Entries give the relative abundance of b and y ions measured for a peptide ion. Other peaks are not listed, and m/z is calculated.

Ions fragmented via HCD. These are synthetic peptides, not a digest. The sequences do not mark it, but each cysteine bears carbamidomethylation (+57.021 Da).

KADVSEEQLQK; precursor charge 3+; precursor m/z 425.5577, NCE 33
147.113 95 y1
200.139 16 b2
275.171 58 y2
315.166 55 b3
388.255 93 y3
414.235 100 b4
501.267 45 b5
516.314 44 y4
630.309 82 b6
645.357 44 y5
759.352 18 b7
774.399 15 y6
887.411 11 b8

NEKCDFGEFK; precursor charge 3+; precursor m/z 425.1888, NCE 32
147.113 40 y1
240.626 2 y4²⁺
244.093 4 b2
294.181 80 y2
314.160 3 y5²⁺
372.188 2 b3
423.224 7 y3
451.689 2 y7²⁺
480.245 100 y4
515.737 6 y8²⁺
532.218 2 b4
627.314 22 y5
647.245 12 b5
742.341 10 y6
902.371 12 y7

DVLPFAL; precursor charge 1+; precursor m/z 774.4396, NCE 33
203.139 6 y2
215.103 25 b2
328.187 10 b3
350.207 13 y3
425.239 6 b4
447.260 100 y4
560.344 10 y5
572.308 1 b5
643.345 3 b6

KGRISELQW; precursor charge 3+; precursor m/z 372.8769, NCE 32
205.097 47 y1
271.674 5 b5²⁺
336.195 39 b6²⁺
342.225 10 b3
392.737 35 b7²⁺
455.309 6 b4
456.767 4 b8²⁺
542.341 6 b5
671.383 100 b6
784.468 26 b7